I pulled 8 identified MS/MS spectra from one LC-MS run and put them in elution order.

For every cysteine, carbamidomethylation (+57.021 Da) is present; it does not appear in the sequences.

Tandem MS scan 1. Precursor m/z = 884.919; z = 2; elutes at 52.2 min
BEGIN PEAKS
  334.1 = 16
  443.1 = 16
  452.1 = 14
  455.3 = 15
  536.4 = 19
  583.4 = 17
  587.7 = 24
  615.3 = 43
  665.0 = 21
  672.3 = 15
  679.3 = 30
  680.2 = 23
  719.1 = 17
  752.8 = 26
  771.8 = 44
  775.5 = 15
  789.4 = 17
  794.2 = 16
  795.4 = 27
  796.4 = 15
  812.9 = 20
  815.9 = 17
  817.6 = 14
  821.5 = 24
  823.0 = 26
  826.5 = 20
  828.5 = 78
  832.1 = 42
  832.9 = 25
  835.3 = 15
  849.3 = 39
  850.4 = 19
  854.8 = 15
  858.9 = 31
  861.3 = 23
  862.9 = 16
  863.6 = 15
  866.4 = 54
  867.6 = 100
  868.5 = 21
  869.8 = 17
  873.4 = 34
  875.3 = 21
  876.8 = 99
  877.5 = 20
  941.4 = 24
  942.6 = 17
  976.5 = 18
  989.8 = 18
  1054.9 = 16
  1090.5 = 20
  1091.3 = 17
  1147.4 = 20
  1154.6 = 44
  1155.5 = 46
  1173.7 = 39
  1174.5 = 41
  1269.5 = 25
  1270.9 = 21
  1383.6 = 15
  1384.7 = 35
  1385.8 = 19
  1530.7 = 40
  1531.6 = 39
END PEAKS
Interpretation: THFNDGGVFDQVYGGR [firm, 99%]
PTMs: none
Calculated monoisotopic mass: 1767.7965 Da
Share of listed intensity explained: 24%
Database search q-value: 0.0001
Order not fixed by the main ion series: T1-H2, G7-V8, F9-D10, Q11-R16
Fragment annotation: 876.8 is p-NH3^2+, 1154.6 is y11, 615.3 is b5, 1530.7 is y14, 1531.6 is y14 M+1, 679.3 is y6, 1269.5 is y12, 941.4 is y8, 1090.5 is b10, 1091.3 is b10 M+1, 1383.6 is y13, 672.3 is b6

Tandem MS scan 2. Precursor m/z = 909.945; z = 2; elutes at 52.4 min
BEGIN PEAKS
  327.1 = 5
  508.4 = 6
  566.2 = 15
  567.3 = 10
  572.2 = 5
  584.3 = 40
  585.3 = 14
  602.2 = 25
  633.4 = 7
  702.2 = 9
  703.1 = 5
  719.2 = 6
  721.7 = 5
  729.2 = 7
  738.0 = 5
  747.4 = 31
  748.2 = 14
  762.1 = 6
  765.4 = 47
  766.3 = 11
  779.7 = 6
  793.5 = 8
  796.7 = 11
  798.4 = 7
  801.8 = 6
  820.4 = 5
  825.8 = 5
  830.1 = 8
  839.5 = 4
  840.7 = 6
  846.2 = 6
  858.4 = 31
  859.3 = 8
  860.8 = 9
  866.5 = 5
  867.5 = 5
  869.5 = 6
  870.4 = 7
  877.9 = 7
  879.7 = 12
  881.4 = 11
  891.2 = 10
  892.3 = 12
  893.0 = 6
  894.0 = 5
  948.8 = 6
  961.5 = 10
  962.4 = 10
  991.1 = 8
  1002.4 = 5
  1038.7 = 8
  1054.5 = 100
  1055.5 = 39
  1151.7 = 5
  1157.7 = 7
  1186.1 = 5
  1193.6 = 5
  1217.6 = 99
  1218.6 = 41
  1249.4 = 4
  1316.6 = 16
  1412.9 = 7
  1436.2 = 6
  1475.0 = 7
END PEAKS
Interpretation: DTQGTVYPVSYTM[Oxidation]VNK [good, 90%]
PTMs: oxidation on M13
Calculated monoisotopic mass: 1817.8506 Da
Share of listed intensity explained: 60%
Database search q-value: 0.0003
Order not fixed by the main ion series: D1-T2, G4-T5, P8-V9, S10-K16
Fragment annotation: 1054.5 is y9, 1217.6 is y10, 765.4 is b7, 1218.6 is y10 M+1, 584.3 is b6-H2O, 1055.5 is y9 M+1, 747.4 is b7-H2O, 858.4 is y7, 602.2 is b6, 1316.6 is y11, 766.3 is b7 M+1, 961.5 is b9, 859.3 is y7 M+1, 801.8 is y14^2+, 1193.6 is b11-H2O, 738.0 is y13^2+, 327.1 is b3-H2O

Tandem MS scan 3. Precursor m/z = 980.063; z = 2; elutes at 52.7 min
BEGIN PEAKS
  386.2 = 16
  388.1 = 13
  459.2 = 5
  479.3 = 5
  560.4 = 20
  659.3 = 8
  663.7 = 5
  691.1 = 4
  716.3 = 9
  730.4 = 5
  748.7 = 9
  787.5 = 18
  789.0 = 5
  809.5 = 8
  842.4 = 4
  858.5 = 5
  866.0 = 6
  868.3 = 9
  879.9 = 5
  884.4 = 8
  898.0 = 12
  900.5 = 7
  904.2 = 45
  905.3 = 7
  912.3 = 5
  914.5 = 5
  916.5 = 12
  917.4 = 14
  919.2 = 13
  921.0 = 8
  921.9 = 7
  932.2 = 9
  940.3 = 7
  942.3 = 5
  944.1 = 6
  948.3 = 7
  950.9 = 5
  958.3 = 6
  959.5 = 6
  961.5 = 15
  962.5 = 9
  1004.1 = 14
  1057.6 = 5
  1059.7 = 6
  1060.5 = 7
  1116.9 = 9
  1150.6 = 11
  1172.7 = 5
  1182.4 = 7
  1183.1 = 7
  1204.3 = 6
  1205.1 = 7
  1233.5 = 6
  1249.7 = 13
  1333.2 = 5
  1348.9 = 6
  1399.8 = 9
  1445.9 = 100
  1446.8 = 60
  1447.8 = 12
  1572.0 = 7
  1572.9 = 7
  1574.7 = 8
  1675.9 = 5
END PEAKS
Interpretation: ANVTKPVVSYIAGVTAPSGK [firm, 99%]
PTMs: none
Calculated monoisotopic mass: 1958.0837 Da
Share of listed intensity explained: 47%
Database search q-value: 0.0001
Order not fixed by the main ion series: A1-T4, S9-Y10, P17-K20
Fragment annotation: 1445.9 is y15, 1446.8 is y15 M+1, 560.4 is y6, 787.5 is y9, 386.2 is b4, 1249.7 is y13, 388.1 is y4, 1150.6 is y12, 716.3 is y8, 1399.8 is b14, 659.3 is y7, 809.5 is b8, 1572.0 is b16, 1572.9 is b16 M+1, 900.5 is y10, 1059.7 is b10, 1348.9 is y14, 1172.7 is b11, 459.2 is y5

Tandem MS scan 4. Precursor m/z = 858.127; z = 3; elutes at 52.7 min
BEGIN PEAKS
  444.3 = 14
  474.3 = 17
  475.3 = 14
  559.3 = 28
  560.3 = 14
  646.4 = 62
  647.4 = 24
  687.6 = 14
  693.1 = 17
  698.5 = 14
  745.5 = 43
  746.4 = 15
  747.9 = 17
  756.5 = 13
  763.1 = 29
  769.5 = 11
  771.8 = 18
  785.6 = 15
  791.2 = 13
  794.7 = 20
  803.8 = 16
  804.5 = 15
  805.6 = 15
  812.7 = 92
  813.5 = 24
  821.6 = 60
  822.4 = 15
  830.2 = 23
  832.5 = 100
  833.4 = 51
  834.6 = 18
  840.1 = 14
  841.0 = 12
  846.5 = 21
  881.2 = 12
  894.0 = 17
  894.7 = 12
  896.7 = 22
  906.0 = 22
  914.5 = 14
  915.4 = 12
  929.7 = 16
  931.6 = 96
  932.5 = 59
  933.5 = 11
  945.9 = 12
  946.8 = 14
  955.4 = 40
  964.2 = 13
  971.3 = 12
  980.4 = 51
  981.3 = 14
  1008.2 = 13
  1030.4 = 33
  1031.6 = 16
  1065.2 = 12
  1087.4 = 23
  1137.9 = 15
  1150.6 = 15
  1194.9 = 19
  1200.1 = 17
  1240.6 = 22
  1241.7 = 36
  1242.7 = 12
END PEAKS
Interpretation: IANTDVTAQARNEGTVVSVSDGIVR [firm, 99%]
PTMs: none
Calculated monoisotopic mass: 2571.3253 Da
Share of listed intensity explained: 52%
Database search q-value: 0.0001
Order not fixed by the main ion series: I1-A2, D5-V6, R11-E13, G14-T15, G22-R25
Fragment annotation: 832.5 is y8, 931.6 is y9, 646.4 is y6, 821.6 is b16^2+, 932.5 is y9 M+1, 980.4 is y19^2+, 833.4 is y8 M+1, 745.5 is y7, 559.3 is y5, 647.4 is y6 M+1, 830.2 is y16^2+, 1087.4 is y21^2+, 794.7 is y15^2+, 1194.9 is y23^2+, 771.8 is b15^2+, 693.1 is b13^2+, 894.0 is y17^2+, 929.7 is y18^2+, 746.4 is y7 M+1, 1137.9 is y22^2+, 914.5 is b9 or b18^2+, 560.3 is y5 M+1, 444.3 is y4, 964.2 is b19^2+, 1065.2 is b21^2+

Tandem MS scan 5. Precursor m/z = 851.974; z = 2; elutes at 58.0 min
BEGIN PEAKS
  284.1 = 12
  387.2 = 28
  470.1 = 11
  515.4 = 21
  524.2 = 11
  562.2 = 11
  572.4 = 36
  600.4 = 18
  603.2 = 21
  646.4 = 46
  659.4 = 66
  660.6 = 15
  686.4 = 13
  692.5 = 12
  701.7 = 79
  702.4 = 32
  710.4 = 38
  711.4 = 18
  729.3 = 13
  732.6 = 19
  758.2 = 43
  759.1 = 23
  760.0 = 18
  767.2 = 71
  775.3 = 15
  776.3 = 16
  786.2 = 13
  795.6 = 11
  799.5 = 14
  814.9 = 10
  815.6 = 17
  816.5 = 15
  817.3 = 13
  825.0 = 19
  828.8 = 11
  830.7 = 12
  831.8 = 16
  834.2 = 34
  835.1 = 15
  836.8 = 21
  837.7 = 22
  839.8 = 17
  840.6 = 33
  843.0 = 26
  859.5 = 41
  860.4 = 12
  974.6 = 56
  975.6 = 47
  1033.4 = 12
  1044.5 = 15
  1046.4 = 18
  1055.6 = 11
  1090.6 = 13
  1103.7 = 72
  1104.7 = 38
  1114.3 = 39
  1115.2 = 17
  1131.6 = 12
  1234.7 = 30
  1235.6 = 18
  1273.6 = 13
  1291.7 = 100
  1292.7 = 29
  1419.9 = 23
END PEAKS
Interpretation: GLIQGMEDTVSGKVIR [firm, 99%]
PTMs: none
Calculated monoisotopic mass: 1701.9084 Da
Share of listed intensity explained: 51%
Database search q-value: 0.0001
Order not fixed by the main ion series: G1-L2, T9-V10, V14-R16
Fragment annotation: 1291.7 is y12, 1103.7 is y10, 767.2 is y14^2+, 659.4 is y6, 974.6 is y9, 646.4 is y12^2+, 859.5 is y8, 1104.7 is y10 M+1, 710.4 is y13^2+, 572.4 is y5, 1234.7 is y11, 1292.7 is y12 M+1, 387.2 is y3, 843.0 is p-H2O^2+, 1419.9 is y13, 515.4 is y4, 1235.6 is y11 M+1, 600.4 is b6, 1044.5 is b10, 660.6 is y6 M+1, 729.3 is b7, 284.1 is b3, 1131.6 is b11, 860.4 is y8 M+1

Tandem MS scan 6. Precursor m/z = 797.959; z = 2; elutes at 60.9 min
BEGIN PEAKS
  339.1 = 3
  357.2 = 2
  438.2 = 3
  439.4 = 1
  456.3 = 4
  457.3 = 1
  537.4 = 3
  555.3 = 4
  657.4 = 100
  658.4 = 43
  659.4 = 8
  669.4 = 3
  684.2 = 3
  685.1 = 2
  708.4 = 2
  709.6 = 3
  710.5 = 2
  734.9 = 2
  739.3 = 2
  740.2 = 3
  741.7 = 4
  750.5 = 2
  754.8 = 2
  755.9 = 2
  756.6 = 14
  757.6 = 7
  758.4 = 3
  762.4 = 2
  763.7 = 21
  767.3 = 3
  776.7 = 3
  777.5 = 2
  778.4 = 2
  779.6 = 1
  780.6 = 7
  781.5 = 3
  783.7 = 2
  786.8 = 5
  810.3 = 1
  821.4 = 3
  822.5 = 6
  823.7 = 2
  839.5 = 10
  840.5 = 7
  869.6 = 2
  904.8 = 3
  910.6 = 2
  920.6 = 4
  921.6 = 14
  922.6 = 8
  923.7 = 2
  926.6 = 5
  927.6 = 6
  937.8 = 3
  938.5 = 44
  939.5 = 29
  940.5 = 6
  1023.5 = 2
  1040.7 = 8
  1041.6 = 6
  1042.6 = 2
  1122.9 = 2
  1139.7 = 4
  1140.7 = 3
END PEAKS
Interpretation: EVQVVNGLVPGNLTR [firm, 99%]
PTMs: none
Calculated monoisotopic mass: 1593.8839 Da
Share of listed intensity explained: 74%
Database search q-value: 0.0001
Order not fixed by the main ion series: E1-Q3, G7-L8, P10-R15
Fragment annotation: 657.4 is y6, 938.5 is b9, 658.4 is y6 M+1, 939.5 is b9 M+1, 921.6 is b9-NH3, 756.6 is y7, 839.5 is b8, 922.6 is b9-NH3 M+1, 1040.7 is y10, 757.6 is y7 M+1, 840.5 is b8 M+1, 1041.6 is y10 M+1, 822.5 is b8-NH3, 926.6 is y9, 1139.7 is y11, 920.6 is b9-H2O, 555.3 is b5, 456.3 is b4, 821.4 is b8-H2O, 438.2 is b4-H2O, 669.4 is b6, 1140.7 is y11 M+1, 537.4 is b5-H2O, 823.7 is b8-NH3 M+1, 357.2 is b3, 708.4 is b7-H2O, 457.3 is b4 M+1

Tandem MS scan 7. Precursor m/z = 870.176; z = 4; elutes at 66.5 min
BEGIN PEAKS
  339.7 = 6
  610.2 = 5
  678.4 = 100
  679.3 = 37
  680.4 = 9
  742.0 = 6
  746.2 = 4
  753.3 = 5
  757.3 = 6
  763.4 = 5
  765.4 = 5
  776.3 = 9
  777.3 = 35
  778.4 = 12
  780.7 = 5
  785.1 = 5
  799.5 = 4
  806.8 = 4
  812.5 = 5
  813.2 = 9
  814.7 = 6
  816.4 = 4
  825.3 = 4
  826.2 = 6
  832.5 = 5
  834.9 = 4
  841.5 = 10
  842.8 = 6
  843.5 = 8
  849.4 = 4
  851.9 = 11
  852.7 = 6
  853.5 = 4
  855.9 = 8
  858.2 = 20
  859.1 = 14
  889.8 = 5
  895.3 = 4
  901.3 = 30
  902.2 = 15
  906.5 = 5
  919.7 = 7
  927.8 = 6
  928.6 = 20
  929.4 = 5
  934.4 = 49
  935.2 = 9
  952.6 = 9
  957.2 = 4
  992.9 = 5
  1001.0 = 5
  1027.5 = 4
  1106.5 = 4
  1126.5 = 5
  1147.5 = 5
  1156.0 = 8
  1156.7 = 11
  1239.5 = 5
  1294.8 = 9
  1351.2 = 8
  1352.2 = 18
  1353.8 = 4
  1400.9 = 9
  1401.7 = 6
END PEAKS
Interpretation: GDLANWQTYRGPTKDYDETVYNLVPYGDAR [good, 90%]
PTMs: none
Calculated monoisotopic mass: 3476.6273 Da
Share of listed intensity explained: 47%
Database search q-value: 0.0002
Order not fixed by the main ion series: G1-T19, Y21-N22, P25-R30
Fragment annotation: 678.4 is y6, 934.4 is b16^2+ or b24^3+, 679.3 is y6 M+1, 777.3 is y7, 901.3 is b23^3+, 778.4 is y7 M+1, 1400.9 is b24^2+, 1294.8 is b22^2+, 1156.0 is b20^2+, 843.5 is b15-H2O^2+, 1351.2 is b23^2+, 339.7 is y6^2+, 1106.5 is b19^2+

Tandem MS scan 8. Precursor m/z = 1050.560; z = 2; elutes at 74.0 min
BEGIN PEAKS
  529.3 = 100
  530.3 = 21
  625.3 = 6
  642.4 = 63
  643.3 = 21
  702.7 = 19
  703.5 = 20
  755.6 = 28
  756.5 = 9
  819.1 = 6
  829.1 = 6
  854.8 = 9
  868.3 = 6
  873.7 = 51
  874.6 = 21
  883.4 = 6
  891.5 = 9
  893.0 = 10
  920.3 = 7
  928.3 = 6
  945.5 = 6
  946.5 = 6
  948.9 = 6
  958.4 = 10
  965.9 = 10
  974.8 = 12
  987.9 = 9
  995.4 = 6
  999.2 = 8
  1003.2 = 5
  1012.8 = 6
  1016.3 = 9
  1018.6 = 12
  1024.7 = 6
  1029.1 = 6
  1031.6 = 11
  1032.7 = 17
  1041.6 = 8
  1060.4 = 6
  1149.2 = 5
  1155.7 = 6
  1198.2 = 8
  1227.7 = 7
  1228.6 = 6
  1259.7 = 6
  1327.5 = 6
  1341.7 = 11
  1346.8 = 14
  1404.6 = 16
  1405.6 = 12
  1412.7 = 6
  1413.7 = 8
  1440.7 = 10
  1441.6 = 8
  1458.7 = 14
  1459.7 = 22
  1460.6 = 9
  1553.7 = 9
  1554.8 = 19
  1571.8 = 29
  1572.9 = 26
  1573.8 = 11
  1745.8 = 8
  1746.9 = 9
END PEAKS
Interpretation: SSLAESLADADGEVILPSAVR [good, 90%]
PTMs: none
Calculated monoisotopic mass: 2099.0746 Da
Share of listed intensity explained: 45%
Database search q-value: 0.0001
Order not fixed by the main ion series: S1-L7, D9-A10, G12-V14, P17-R21
Fragment annotation: 529.3 is y5, 642.4 is y6, 1571.8 is b16, 755.6 is y7, 1572.9 is b16 M+1, 530.3 is y5 M+1, 643.3 is y6 M+1, 1458.7 is b15, 1341.7 is y13, 1440.7 is b15-H2O, 1553.7 is b16-H2O, 756.5 is y7 M+1, 1441.6 is b15-H2O M+1, 1041.6 is p-H2O^2+, 1327.5 is b14-H2O, 1412.7 is y14, 945.5 is b10, 1155.7 is y11, 1060.4 is b11

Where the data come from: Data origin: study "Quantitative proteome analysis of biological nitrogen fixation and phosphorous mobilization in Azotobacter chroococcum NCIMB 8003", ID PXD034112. Recorded for this sample: organism: Azotobacter chroococcum; strain: NCIMB 8003; material: cells. The digesting enzyme was trypsin. These are CID spectra acquired on Orbitrap Fusion. Fragments were measured at unit resolution, so match them within 0.5 m/z.